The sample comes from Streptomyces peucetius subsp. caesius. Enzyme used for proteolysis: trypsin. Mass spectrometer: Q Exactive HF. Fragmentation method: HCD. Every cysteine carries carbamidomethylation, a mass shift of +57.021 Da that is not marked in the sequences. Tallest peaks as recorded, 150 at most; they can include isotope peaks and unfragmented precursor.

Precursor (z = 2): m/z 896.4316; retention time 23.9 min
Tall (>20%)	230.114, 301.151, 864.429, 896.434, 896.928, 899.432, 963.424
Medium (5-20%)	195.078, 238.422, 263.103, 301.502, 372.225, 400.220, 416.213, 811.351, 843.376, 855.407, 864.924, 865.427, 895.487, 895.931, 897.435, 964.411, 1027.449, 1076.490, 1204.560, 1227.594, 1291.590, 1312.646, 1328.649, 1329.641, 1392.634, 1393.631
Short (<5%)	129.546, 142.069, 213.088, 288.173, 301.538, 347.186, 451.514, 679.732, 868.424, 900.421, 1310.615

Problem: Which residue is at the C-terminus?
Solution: Lysine, i.e. K.

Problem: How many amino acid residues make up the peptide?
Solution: Length: 16 residues.

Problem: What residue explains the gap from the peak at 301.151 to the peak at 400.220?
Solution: A residue mass of 99.068, that of valine (V), matches the observed gap of 99.069.

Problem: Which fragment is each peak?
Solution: 896.434 = parent++, 301.151 = b3+, 230.114 = b2+, 864.429 = parent-CH4SO++, 963.424 = y8+, 896.928 = parent++ isotope, 864.924 = parent-CH4SO++ isotope, 1392.634 = y12+, 897.435 = parent++ 2nd isotope, 1328.649 = y12-CH4SO+, 1291.590 = y11+, 400.220 = b4+, 372.225 = a4+, 1312.646 = b12+, 416.213 = y4-CH4SO+, 1393.631 = y12+ isotope, 865.427 = parent-CH4SO++ 2nd isotope, 1227.594 = y11-CH4SO+, 1076.490 = y9+, 1204.560 = y10+, 213.088 = b2-NH3+

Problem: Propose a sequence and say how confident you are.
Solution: TQAVTSQIPDRDM(+15.99)GEK (0.99)

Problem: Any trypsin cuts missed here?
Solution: 1, namely after R11.

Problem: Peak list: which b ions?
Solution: b2, b3, b4 and b12.

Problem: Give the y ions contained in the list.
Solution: y8, y9, y10, y11 and y12.